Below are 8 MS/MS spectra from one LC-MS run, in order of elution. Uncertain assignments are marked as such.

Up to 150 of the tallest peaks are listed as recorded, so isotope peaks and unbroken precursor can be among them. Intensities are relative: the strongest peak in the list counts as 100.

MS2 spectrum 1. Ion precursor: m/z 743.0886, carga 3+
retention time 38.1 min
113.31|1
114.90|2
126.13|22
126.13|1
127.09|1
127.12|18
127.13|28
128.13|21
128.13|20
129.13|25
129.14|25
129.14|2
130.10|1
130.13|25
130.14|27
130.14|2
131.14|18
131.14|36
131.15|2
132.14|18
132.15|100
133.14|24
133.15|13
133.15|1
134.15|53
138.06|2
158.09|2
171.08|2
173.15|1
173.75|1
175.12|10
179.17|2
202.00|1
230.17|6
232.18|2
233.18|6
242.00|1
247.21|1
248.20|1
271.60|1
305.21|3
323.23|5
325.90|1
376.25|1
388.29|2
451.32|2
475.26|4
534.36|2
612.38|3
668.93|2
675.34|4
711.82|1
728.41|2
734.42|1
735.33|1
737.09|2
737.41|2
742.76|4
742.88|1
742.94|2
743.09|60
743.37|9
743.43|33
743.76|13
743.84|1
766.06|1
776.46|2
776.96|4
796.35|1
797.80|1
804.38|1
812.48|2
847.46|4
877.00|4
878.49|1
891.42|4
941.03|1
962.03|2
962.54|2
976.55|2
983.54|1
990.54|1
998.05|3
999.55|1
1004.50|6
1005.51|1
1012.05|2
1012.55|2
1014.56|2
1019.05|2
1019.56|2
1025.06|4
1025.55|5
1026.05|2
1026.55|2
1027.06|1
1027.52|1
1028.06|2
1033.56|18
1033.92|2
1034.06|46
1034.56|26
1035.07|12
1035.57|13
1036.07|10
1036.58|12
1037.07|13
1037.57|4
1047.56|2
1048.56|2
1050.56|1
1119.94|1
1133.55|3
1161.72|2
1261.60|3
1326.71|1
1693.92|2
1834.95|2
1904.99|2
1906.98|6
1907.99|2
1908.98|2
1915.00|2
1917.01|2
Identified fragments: {"175.12": "y1 +R", "475.26": "y4 +QAT", "675.34": "y6 +AE", "804.38": "y7 +E", "891.42": "y8 +S", "1004.50": "y9 +L", "1133.55": "y10 +E", "1261.60": "y11 +Q", "1693.92": "y12 +K[TMTpro]", "847.46": "y12^2", "534.36": "b2 +TK[TMTpro]", "612.38": "b5^2 +K[TMTpro]QE", "668.93": "b6^2 +L", "776.96": "b8^2 +SE", "812.48": "b9^2 +A", "877.00": "b10^2 +E", "941.03": "b11^2 +Q", "976.55": "b12^2 +A", "158.09": "y1-17", "737.09": "precursor-18^3", "743.09": "precursor^3", "305.21": "whole tag", "126.13": "reporter", "126.13": "reporter", "127.12": "reporter", "127.13": "reporter", "128.13": "reporter", "128.13": "reporter", "129.13": "reporter", "129.14": "reporter", "129.14": "reporter", "130.13": "reporter", "130.14": "reporter", "130.14": "reporter", "131.14": "reporter", "131.14": "reporter", "131.15": "reporter", "132.14": "reporter", "132.15": "reporter", "133.14": "reporter", "133.15": "reporter", "133.15": "reporter", "134.15": "reporter", "743.43": "precursor^3 iso1", "743.76": "precursor^3 iso2", "1005.51": "y9 iso1"}
Candidate: TK[TMTpro]K[TMTpro]QELSEAEQATR
Certainty: confident, 99%
PTMs: a TMTpro tag on K2 and a TMTpro tag on K3
Elemental formula: C82[13C]14H165N23[15N]4O32
Calculated mass: 2226.2465 Da
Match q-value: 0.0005

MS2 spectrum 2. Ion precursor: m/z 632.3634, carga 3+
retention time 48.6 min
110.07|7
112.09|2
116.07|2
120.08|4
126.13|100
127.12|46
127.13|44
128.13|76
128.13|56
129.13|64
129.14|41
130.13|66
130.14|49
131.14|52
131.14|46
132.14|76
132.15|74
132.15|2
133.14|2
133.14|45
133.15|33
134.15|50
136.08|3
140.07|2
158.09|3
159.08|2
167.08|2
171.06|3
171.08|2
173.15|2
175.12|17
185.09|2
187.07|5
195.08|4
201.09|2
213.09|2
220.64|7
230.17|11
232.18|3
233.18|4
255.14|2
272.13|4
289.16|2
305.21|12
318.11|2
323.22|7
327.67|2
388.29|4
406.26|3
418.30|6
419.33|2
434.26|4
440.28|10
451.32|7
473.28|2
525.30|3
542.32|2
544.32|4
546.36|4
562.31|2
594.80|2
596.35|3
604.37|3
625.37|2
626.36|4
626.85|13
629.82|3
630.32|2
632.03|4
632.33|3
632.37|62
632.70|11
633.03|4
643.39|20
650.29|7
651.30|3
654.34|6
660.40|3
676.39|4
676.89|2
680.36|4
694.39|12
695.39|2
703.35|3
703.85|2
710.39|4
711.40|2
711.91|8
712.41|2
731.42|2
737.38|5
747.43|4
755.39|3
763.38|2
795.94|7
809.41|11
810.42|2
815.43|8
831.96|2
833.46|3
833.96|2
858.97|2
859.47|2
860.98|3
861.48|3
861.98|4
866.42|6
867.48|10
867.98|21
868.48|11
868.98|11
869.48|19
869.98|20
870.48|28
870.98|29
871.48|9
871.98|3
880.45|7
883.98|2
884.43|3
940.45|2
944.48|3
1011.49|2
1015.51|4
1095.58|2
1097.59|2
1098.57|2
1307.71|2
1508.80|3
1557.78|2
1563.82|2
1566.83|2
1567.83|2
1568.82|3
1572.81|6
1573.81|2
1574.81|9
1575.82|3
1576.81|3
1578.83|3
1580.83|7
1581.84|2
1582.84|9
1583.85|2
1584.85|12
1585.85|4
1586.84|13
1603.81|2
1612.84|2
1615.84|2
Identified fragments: {"175.12": "y1 +R", "289.16": "y2 +N", "473.28": "y4 +AL", "544.32": "y5 +A", "643.39": "y6 +V", "815.43": "y8 +GD", "944.48": "y9 +E", "1015.51": "y10 +A", "626.85": "b6^2", "676.39": "b7^2 +V", "711.91": "b8^2 +A", "747.43": "b9^2 +A", "158.09": "y1-17", "272.13": "y2-17", "626.36": "precursor-18^3", "632.37": "precursor^3", "112.09": "immonium R-17", "305.21": "whole tag", "126.13": "reporter", "127.12": "reporter", "127.13": "reporter", "128.13": "reporter", "128.13": "reporter", "129.13": "reporter", "129.14": "reporter", "130.13": "reporter", "130.14": "reporter", "131.14": "reporter", "131.14": "reporter", "132.14": "reporter", "132.15": "reporter", "132.15": "reporter", "133.14": "reporter", "133.14": "reporter", "133.15": "reporter", "134.15": "reporter", "632.70": "precursor^3 iso1", "633.03": "precursor^3 iso2", "676.89": "b7^2 iso1", "712.41": "b8^2 iso1"}
Candidate: [TMTpro]-E[Methyl]K[TMTpro]AEGDVAALNR
Certainty: tentative, 55%
Next best: [TMTpro]-EK[TMTpro]AE[Methyl]GDVAALNR (doubtful, 25%)
Positional isomers that this scan does not fully resolve.

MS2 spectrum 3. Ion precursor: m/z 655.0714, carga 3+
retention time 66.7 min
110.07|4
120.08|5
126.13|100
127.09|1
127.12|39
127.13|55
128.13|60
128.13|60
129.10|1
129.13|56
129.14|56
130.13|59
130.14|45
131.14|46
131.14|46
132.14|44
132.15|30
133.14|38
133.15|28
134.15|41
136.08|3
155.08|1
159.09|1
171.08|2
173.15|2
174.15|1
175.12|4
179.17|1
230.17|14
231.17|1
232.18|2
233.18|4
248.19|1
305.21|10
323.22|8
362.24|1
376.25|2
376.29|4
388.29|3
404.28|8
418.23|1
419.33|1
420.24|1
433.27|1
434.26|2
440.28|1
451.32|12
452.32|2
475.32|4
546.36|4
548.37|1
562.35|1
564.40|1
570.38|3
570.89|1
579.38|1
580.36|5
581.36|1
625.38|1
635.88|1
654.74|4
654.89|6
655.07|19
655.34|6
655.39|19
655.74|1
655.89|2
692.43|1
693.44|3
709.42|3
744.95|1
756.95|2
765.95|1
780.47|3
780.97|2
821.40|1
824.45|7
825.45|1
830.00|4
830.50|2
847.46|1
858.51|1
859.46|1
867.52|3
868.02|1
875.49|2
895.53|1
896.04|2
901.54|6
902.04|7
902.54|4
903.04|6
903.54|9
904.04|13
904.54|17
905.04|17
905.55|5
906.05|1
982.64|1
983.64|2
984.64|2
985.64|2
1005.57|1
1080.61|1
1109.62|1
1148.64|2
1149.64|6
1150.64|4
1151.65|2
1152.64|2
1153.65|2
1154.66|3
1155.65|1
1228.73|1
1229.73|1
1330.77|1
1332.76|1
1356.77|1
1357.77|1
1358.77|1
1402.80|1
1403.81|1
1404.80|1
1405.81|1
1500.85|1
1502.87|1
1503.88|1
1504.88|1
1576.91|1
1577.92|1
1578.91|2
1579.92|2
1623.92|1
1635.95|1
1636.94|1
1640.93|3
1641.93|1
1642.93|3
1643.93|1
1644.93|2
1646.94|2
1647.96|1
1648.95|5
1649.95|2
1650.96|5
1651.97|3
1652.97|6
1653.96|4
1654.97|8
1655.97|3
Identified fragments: no ion series assigned
Candidate: unassigned

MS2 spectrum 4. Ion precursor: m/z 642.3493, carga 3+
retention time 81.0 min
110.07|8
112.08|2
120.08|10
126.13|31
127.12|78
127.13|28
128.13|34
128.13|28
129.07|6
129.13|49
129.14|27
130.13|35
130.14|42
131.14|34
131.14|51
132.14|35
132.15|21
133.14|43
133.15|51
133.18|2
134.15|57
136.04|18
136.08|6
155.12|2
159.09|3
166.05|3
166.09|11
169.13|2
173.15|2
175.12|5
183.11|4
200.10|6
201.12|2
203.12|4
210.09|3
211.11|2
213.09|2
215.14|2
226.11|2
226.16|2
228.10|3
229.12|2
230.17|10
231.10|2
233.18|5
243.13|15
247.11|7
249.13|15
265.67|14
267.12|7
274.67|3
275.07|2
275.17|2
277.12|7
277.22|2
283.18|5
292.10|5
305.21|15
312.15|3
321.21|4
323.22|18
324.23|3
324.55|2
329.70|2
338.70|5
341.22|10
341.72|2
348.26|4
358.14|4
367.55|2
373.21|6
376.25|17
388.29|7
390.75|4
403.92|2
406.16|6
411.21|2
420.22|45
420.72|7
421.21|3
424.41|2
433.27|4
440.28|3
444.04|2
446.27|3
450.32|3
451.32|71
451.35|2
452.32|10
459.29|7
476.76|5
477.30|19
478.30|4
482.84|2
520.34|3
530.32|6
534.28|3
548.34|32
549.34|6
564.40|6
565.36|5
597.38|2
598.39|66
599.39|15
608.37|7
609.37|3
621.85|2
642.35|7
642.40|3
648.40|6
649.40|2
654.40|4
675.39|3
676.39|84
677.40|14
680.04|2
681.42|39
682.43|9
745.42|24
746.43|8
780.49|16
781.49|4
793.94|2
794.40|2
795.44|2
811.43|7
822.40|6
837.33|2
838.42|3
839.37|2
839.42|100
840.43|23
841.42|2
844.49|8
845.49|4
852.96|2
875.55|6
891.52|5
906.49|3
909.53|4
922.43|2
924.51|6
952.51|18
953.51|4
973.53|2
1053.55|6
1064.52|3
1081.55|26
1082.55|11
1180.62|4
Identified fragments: {"451.32": "y1 +K[TMTpro]", "226.16": "y1^2", "598.39": "y2 +F", "745.42": "y3 +M[Oxidation]", "373.21": "y3^2", "844.49": "y4 +V", "973.53": "y5 +E", "376.25": "b1 +[TMTpro]-A", "477.30": "b2 +T", "548.34": "b3 +A", "676.39": "b4 +Q", "839.42": "b5 +M[Dioxidation]", "952.51": "b6 +L", "1081.55": "b7 +E", "1180.62": "b8 +V", "681.42": "y3-64", "341.22": "y3-64^2", "780.49": "y4-64", "909.53": "y5-64", "459.29": "b2-18", "530.32": "b3-18", "822.40": "b5-17", "1064.52": "b7-17", "348.26": "a1", "520.34": "a3", "648.40": "a4", "811.43": "a5", "924.51": "a6", "1053.55": "a7", "642.35": "precursor^3", "200.10": "int(AQ)", "201.12": "int(EV-28)", "211.11": "int(EV-18)", "215.14": "int(LE-28)", "229.12": "int(EV)", "243.13": "int(LE)", "247.11": "int(VM[Oxidation])", "249.13": "int(M[Dioxidation]L-28)", "277.12": "int(M[Dioxidation]L)", "292.10": "int(QM[Dioxidation])", "406.16": "int(M[Dioxidation]LE)", "120.08": "immonium F", "305.21": "whole tag", "126.13": "reporter", "127.12": "reporter", "127.13": "reporter", "128.13": "reporter", "128.13": "reporter", "129.13": "reporter", "129.14": "reporter", "130.13": "reporter", "130.14": "reporter", "131.14": "reporter", "131.14": "reporter", "132.14": "reporter", "132.15": "reporter", "133.14": "reporter", "133.15": "reporter", "134.15": "reporter", "341.72": "y3-64^2 iso1", "452.32": "y1 iso1", "478.30": "b2 iso1", "549.34": "b3 iso1", "599.39": "y2 iso1", "649.40": "a4 iso1", "677.40": "b4 iso1", "682.43": "y3-64 iso1", "746.43": "y3 iso1", "781.49": "y4-64 iso1", "840.43": "b5 iso1", "845.49": "y4 iso1", "953.51": "b6 iso1", "1082.55": "b7 iso1"}
Candidate: [TMTpro]-ATAQM[Dioxidation]LEVM[Oxidation]FK[TMTpro]
Certainty: fairly confident, 90%
PTMs: a TMTpro tag on the N-terminus, dioxidation on M5, oxidation on M9 and a TMTpro tag on K11
Elemental formula: C72[13C]14H143N15[15N]4O25S2
Calculated mass: 1924.0295 Da
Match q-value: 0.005

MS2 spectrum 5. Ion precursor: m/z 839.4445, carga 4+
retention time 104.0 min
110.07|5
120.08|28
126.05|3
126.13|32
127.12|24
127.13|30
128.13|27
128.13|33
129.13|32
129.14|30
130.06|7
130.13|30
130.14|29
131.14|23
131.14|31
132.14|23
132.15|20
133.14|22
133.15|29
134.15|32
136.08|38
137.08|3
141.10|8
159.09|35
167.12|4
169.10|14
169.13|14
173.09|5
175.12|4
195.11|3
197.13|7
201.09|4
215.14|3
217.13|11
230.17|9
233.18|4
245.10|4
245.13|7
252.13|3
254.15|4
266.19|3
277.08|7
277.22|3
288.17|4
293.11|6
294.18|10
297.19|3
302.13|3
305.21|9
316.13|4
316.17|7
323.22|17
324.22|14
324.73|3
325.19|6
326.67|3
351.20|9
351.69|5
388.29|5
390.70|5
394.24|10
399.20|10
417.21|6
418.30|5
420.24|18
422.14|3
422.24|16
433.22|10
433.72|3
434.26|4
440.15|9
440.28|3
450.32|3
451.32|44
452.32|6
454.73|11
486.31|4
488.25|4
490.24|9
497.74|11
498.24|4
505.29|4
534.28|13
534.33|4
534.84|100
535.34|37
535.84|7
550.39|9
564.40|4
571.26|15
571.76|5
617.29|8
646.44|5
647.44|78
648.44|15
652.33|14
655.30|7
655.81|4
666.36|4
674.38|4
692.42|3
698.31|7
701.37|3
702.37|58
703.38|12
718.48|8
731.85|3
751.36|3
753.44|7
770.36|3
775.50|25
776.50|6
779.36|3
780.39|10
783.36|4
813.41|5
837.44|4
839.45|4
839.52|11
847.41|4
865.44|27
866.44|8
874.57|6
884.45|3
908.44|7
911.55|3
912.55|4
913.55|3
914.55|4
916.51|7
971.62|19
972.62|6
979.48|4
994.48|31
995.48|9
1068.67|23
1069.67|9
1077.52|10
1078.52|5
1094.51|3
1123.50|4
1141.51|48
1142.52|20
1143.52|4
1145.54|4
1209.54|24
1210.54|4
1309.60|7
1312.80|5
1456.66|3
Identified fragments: {"451.32": "y1 +K[TMTpro]", "550.39": "y2 +V", "647.44": "y3 +P", "324.22": "y3^2", "718.48": "y4 +A", "775.50": "y5 +G", "874.57": "y6 +V", "971.62": "y7 +P", "486.31": "y7^2", "1068.67": "y8 +P", "534.84": "y8^2", "1312.80": "y10 +PF", "692.42": "y11^2 +A", "420.24": "b1 +[TMTpro]-N[Deamidated]", "534.28": "b3 +GG", "702.37": "b5 +PA", "865.44": "b6 +Y", "994.48": "b7 +E", "1141.51": "b8 +M[Oxidation]", "1309.60": "b10 +PA", "1456.66": "b11 +F", "1077.52": "b8-64", "1123.50": "b8-18", "674.38": "a5", "837.44": "a6", "141.10": "int(PA-28)", "167.12": "int(PP-28)", "169.10": "int(PA)", "169.13": "int(PV-28)", "173.09": "int(TA)", "195.11": "int(PP)", "197.13": "int(PV)", "201.09": "int(AE)", "215.14": "int(LT)", "217.13": "int(PF-28)", "245.10": "int(M[Oxidation]P)", "245.13": "int(PF)", "254.15": "int(PVG)", "277.08": "int(EM[Oxidation])", "293.11": "int(YE)", "294.18": "int(PPV)", "302.13": "int(TAE)", "316.13": "int(M[Oxidation]PA)", "316.17": "int(PAF)", "325.19": "int(PVGA)", "351.20": "int(PPVG)", "417.21": "int(PAFT)", "422.14": "int(YEM[Oxidation]-18)", "422.24": "int(PPVGA)", "440.15": "int(YEM[Oxidation])", "488.25": "int(PAFTA)", "617.29": "int(PAFTAE)", "120.08": "immonium F", "136.08": "immonium Y", "305.21": "whole tag", "126.13": "reporter", "127.12": "reporter", "127.13": "reporter", "128.13": "reporter", "128.13": "reporter", "129.13": "reporter", "129.14": "reporter", "130.13": "reporter", "130.14": "reporter", "131.14": "reporter", "131.14": "reporter", "132.14": "reporter", "132.15": "reporter", "133.14": "reporter", "133.15": "reporter", "134.15": "reporter", "137.08": "immonium Y iso1", "324.73": "y3^2 iso1", "452.32": "y1 iso1", "535.34": "y8^2 iso1", "535.84": "y8^2 iso2", "648.44": "y3 iso1", "703.38": "b5 iso1", "776.50": "y5 iso1", "866.44": "b6 iso1", "972.62": "y7 iso1", "995.48": "b7 iso1", "1069.67": "y8 iso1", "1078.52": "b8-64 iso1", "1142.52": "b8 iso1", "1143.52": "b8 iso2"}
Candidate: [TMTpro]-N[Deamidated]GGPAYEM[Oxidation]PAFTAELTAPFPPVGAPVK[TMTpro]
Certainty: confident, 99%
PTMs: a TMTpro tag on the N-terminus, deamidation on N1, oxidation on M8 and a TMTpro tag on K27
Elemental formula: C143[13C]14H238N30[15N]4O44S
Calculated mass: 3353.7503 Da
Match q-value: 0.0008

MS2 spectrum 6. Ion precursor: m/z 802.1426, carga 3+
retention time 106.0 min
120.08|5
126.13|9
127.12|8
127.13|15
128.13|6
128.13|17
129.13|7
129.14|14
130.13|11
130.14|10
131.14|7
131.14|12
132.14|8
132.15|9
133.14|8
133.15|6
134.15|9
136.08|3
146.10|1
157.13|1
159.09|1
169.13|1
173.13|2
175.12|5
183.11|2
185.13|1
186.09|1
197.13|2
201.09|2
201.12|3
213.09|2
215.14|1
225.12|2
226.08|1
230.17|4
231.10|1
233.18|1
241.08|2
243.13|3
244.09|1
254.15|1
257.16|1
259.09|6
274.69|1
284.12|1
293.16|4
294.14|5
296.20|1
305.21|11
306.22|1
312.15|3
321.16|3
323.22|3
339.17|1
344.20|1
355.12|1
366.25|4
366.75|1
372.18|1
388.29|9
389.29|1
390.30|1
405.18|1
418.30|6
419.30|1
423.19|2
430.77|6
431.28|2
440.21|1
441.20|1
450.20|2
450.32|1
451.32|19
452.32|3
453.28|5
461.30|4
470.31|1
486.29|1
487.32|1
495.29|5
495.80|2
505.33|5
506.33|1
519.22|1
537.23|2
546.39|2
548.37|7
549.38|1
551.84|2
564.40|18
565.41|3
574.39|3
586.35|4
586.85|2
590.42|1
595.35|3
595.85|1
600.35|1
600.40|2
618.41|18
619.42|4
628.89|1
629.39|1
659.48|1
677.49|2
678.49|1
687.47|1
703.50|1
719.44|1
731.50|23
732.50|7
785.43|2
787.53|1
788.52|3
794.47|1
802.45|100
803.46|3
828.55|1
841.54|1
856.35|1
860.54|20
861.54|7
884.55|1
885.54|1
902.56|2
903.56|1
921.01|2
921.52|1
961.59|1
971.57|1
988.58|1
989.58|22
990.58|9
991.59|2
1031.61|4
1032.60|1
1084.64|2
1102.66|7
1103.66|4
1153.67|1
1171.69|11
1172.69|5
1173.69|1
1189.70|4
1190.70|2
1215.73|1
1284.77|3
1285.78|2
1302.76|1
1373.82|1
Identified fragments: {"451.32": "y1 +K[TMTpro]", "564.40": "y2 +L", "677.49": "y3 +L", "902.56": "y5 +N[Ammonia-loss]Q", "1031.61": "y6 +E", "1215.73": "y8 +LA", "418.30": "b1 +[TMTpro]-L", "505.33": "b2 +S", "618.41": "b3 +L", "731.50": "b4 +L", "860.54": "b5 +E", "989.58": "b6 +E", "1102.66": "b7 +L", "1189.70": "b8 +S", "1373.82": "b10 +LA", "546.39": "y2-18", "659.48": "y3-18", "787.53": "y4-18", "788.52": "y4-17", "487.32": "b2-18", "600.40": "b3-18", "971.57": "b6-18", "1171.69": "b8-18", "1284.77": "b9-18", "390.30": "a1", "590.42": "a3", "703.50": "a4", "961.59": "a6", "157.13": "int(LA-28)", "173.13": "int(SL-28)", "183.11": "int(SL-18)", "185.13": "int(LA)", "201.09": "int(AE)", "201.12": "int(SL)", "215.14": "int(LE-28)", "225.12": "int(LE-18)", "226.08": "int(N[Ammonia-loss]Q)", "231.10": "int(EE-28)", "241.08": "int(EE-18)", "243.13": "int(LE)", "259.09": "int(EE)", "339.17": "int(N[Ammonia-loss]QL)", "355.12": "int(EN[Ammonia-loss]Q)", "372.18": "int(LEE)", "305.21": "whole tag", "126.13": "reporter", "127.12": "reporter", "127.13": "reporter", "128.13": "reporter", "128.13": "reporter", "129.13": "reporter", "129.14": "reporter", "130.13": "reporter", "130.14": "reporter", "131.14": "reporter", "131.14": "reporter", "132.14": "reporter", "132.15": "reporter", "133.14": "reporter", "133.15": "reporter", "134.15": "reporter", "306.22": "whole tag iso1", "419.30": "b1 iso1", "452.32": "y1 iso1", "506.33": "b2 iso1", "565.41": "y2 iso1", "619.42": "b3 iso1", "678.49": "y3 iso1", "732.50": "b4 iso1", "861.54": "b5 iso1", "903.56": "y5 iso1", "990.58": "b6 iso1", "991.59": "b6 iso2", "1032.60": "y6 iso1", "1103.66": "b7 iso1", "1172.69": "b8-18 iso1", "1173.69": "b8-18 iso2", "1190.70": "b8 iso1", "1285.78": "b9-18 iso1"}
Candidate: [TMTpro]-LSLLEELSLAEN[Ammonia-loss]QLLK[TMTpro]
Certainty: tentative, 50%
Next best: [TMTpro]-LSLLEELSLAENQ[Ammonia-loss]LLK[TMTpro] (doubtful, 20%)
Positional isomers that this scan does not fully resolve.

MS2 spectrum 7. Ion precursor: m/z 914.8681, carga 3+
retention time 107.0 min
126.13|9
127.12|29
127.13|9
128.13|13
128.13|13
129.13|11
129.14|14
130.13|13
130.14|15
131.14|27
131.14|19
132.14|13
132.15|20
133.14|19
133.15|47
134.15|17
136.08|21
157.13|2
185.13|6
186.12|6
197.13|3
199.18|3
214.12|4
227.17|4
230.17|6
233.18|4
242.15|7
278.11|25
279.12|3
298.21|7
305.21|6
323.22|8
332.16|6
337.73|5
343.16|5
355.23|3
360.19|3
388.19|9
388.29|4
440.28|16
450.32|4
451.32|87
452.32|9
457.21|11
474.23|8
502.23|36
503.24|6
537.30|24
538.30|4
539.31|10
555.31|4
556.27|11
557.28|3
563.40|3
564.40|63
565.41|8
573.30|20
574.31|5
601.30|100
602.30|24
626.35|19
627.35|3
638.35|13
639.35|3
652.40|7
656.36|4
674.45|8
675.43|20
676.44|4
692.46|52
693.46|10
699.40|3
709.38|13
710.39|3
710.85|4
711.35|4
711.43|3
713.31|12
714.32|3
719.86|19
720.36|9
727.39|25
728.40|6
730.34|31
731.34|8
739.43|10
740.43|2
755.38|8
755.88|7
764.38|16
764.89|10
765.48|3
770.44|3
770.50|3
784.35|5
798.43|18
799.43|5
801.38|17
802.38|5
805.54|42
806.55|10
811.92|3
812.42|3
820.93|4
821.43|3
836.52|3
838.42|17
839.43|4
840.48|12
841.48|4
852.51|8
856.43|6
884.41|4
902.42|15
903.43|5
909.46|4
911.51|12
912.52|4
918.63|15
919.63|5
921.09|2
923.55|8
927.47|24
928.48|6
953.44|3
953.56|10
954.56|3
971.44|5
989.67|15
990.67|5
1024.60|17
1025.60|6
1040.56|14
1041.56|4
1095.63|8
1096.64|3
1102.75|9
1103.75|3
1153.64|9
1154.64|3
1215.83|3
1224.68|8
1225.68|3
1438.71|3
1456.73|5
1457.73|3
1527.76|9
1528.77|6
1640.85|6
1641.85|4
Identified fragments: {"451.32": "y1 +K[TMTpro]", "564.40": "y2 +L", "692.46": "y3 +Q", "805.54": "y4 +L", "918.63": "y5 +L", "989.67": "y6 +A", "1102.75": "y7 +L", "1215.83": "y8 +L", "1456.73": "b10", "1527.76": "b11 +A", "1640.85": "b12 +L", "674.45": "y3-18", "675.43": "y3-17", "1438.71": "b10-18", "298.21": "int(ALL)", "343.16": "int(NVE)", "355.23": "int(LLQ)", "136.08": "immonium Y", "305.21": "whole tag", "126.13": "reporter", "127.12": "reporter", "127.13": "reporter", "128.13": "reporter", "128.13": "reporter", "129.13": "reporter", "129.14": "reporter", "130.13": "reporter", "130.14": "reporter", "131.14": "reporter", "131.14": "reporter", "132.14": "reporter", "132.15": "reporter", "133.14": "reporter", "133.15": "reporter", "134.15": "reporter", "452.32": "y1 iso1", "565.41": "y2 iso1", "676.44": "y3-17 iso1", "693.46": "y3 iso1", "806.55": "y4 iso1", "919.63": "y5 iso1", "990.67": "y6 iso1", "1103.75": "y7 iso1", "1457.73": "b10 iso1", "1528.77": "b11 iso1", "1641.85": "b12 iso1"}
Candidate: [TMTpro]-Q[Ammonia-loss]LYNVEATSYALLALLQLK[TMTpro]
Certainty: doubtful, 35%
Next best: [TMTpro]-QLYN[Ammonia-loss]VEATSYALLALLQLK[TMTpro] (doubtful, 30%)
Positional isomers that this scan does not fully resolve.

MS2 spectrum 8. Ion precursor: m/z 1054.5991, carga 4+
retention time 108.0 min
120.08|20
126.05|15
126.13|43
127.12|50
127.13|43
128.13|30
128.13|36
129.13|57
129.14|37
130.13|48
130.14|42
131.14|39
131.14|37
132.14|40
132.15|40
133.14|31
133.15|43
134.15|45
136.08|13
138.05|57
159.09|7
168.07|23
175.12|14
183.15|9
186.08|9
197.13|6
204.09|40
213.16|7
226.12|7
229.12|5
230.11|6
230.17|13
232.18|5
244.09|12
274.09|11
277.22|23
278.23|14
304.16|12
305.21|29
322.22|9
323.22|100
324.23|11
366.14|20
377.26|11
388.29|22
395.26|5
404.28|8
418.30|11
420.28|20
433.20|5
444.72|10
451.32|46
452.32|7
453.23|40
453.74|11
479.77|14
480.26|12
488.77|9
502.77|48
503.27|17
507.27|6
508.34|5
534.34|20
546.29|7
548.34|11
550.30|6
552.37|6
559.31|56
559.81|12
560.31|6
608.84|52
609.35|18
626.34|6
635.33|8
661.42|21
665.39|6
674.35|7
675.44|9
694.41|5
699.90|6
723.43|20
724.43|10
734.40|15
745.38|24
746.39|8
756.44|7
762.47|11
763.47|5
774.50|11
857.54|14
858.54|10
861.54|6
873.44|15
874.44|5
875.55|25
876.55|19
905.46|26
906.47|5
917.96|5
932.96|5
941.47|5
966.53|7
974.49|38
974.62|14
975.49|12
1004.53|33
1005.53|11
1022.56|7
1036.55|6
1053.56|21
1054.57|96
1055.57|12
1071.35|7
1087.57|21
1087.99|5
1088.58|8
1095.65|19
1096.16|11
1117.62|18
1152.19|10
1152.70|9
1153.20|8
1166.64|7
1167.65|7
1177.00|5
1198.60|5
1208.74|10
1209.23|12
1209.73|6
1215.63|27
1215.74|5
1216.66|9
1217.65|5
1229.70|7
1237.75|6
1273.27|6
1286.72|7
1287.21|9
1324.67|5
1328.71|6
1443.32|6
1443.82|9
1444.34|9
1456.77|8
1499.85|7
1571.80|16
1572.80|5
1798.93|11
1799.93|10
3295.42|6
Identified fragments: {"175.12": "y1 +R", "304.16": "y2 +E", "433.20": "y3 +E", "546.29": "y4 +L", "674.35": "y5 +Q", "745.38": "y6 +A", "873.44": "y7 +Q", "974.49": "y8 +T", "1087.57": "y9 +L", "1215.63": "y10 +Q", "1328.71": "y11 +I", "1456.77": "y12 +Q", "1571.80": "y13 +D", "1798.93": "y16 +GAV", "1286.72": "y20^2", "1443.32": "y23^2 +SLL", "1499.85": "y24^2 +L", "507.27": "b2 +[TMTpro]-SD", "635.33": "b3 +Q", "734.40": "b4 +V", "905.46": "b6 +NG", "1004.53": "b7 +V", "1117.62": "b8 +L", "1095.65": "b15^2", "1152.19": "b16^2 +I", "1208.74": "b17^2 +I", "1198.60": "y10-17", "661.42": "int(LDK[TMTpro])", "774.50": "int(LLDK[TMTpro])", "305.21": "whole tag", "126.13": "reporter", "127.12": "reporter", "127.13": "reporter", "128.13": "reporter", "128.13": "reporter", "129.13": "reporter", "129.14": "reporter", "130.13": "reporter", "130.14": "reporter", "131.14": "reporter", "131.14": "reporter", "132.14": "reporter", "132.15": "reporter", "133.14": "reporter", "133.15": "reporter", "134.15": "reporter", "746.39": "y6 iso1", "874.44": "y7 iso1", "906.47": "b6 iso1", "975.49": "y8 iso1", "1005.53": "b7 iso1", "1088.58": "y9 iso1", "1096.16": "b15^2 iso1", "1152.70": "b16^2 iso1", "1153.20": "b16^2 iso2", "1209.23": "b17^2 iso1", "1209.73": "b17^2 iso2", "1287.21": "y20^2 iso1", "1443.82": "y23^2 iso1", "1572.80": "y13 iso1", "1799.93": "y16 iso1"}
Candidate: [TMTpro]-SDQVNGVLVLSLLDK[TMTpro]IIGAVDQIQLTQAQLEER as its M+1 isotope
Certainty: confident, 99%
PTMs: a TMTpro tag on the N-terminus and a TMTpro tag on K15
Elemental formula: C173[13C]14H319N45[15N]4O59
Calculated mass: 4213.3819 Da
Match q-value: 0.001

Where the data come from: Organism: Homo sapiens. Digested with trypsin. Acquisition: HCD on Orbitrap Exploris 480.